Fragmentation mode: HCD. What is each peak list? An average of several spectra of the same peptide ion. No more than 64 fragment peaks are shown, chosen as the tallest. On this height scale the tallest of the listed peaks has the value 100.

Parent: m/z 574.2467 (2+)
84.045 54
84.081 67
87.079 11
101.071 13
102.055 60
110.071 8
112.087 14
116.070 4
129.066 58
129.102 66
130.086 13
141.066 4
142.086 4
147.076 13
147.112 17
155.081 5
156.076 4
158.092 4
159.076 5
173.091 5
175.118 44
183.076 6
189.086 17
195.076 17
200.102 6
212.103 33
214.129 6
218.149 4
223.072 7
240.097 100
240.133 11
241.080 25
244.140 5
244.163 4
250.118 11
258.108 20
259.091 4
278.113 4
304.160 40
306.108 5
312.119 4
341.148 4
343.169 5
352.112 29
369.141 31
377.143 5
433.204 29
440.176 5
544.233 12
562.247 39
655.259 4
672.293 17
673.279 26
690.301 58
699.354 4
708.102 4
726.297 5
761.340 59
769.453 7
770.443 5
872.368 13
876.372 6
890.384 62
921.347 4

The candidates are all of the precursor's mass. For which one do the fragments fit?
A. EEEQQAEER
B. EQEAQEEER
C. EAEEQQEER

EQEAQEEER, candidate B. b and y ions with a match: 4 for A, 8 for B and 3 for C.

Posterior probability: 99%
Fragment annotation: 240.097 b2-H2O, 890.384 y7, 102.055 a1, 761.340 y6, 690.301 y5, 84.045 immonium E-H2O, 175.118 y1, 304.160 y2, 562.247 y4, 369.141 b3-H2O, 433.204 y3, 673.279 y5-NH3, 241.080 b2-NH3, 258.108 b2, 672.293 y5-H2O, 112.087 immonium R-NH3, 872.368 y7-H2O, 101.071 immonium Q, 544.233 y4-H2O, 200.102 int(AQ), 440.176 b4-H2O, 259.091 int(EE), 158.092 y1-NH3